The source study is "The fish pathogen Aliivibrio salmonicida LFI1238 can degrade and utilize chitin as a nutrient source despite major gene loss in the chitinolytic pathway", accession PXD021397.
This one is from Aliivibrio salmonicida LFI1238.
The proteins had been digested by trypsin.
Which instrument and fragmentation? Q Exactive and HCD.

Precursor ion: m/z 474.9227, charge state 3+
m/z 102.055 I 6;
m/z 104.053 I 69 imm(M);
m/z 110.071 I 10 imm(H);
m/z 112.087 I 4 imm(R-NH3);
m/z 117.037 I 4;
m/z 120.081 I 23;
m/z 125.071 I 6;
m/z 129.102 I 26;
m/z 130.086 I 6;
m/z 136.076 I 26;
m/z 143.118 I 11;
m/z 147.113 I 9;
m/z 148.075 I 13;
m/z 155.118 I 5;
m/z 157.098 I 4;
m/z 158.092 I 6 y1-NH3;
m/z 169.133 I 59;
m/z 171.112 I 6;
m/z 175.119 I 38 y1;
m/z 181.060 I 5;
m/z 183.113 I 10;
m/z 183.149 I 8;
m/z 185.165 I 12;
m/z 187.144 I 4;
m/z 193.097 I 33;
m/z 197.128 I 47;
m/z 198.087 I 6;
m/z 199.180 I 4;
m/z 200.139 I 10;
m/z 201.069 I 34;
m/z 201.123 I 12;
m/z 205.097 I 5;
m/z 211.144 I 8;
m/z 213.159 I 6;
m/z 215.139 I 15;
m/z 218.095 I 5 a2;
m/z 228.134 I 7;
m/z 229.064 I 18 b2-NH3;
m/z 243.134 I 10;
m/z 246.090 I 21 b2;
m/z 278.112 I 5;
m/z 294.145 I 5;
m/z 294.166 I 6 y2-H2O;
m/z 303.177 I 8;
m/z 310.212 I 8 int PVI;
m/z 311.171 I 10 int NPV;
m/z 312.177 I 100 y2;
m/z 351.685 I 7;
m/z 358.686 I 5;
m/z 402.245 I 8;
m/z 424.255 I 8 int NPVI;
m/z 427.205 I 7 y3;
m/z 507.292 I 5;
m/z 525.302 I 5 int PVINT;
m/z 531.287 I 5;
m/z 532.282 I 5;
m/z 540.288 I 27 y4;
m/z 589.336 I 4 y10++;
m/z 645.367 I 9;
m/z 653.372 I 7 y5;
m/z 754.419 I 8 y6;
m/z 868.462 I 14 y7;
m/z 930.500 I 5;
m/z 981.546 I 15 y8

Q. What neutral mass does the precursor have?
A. 1421.746 Da; that is (m/z − 1.00728) times 3.

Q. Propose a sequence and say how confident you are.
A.
  MNPVINTILDHR: confident